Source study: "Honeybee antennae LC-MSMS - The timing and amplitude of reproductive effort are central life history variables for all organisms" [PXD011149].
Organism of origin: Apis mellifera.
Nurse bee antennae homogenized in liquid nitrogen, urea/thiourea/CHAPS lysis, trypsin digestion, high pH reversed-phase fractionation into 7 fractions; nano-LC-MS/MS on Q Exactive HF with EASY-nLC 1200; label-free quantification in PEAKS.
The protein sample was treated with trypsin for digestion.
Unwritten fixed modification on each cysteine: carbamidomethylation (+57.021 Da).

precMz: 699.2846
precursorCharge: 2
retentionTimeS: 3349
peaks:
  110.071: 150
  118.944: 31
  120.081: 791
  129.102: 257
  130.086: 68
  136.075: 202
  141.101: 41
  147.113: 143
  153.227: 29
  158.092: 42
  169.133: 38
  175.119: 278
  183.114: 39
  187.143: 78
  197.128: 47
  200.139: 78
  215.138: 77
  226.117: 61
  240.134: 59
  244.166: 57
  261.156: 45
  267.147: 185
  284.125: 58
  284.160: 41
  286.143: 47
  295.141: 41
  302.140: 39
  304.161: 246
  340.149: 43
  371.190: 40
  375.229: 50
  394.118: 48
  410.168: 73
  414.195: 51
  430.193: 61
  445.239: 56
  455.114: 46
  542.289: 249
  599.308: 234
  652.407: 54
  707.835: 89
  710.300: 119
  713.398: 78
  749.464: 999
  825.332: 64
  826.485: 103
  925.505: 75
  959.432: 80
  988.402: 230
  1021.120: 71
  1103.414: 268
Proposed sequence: FFDYDFGSDER, 99%
Calculated monoisotopic mass: 1396.5572 Da
Explained intensity: 41%
Backbone bonds with an ion: 6 of 10
Order not shown by the fragments: F6-D9
Peak assignments: 120.081 -> Imm-F | 136.075 -> Imm-Y | 158.092 -> y(1)-NH3 | 175.119 -> y(1) | 267.147 -> a(2) | 286.143 -> y(2)-H2O | 295.141 -> b(2) | 304.161 -> y(2) | 394.118 -> internal DYD | 410.168 -> b(3) | 710.300 -> y(6) | 825.332 -> y(7) | 988.402 -> y(8) | 1103.414 -> y(9)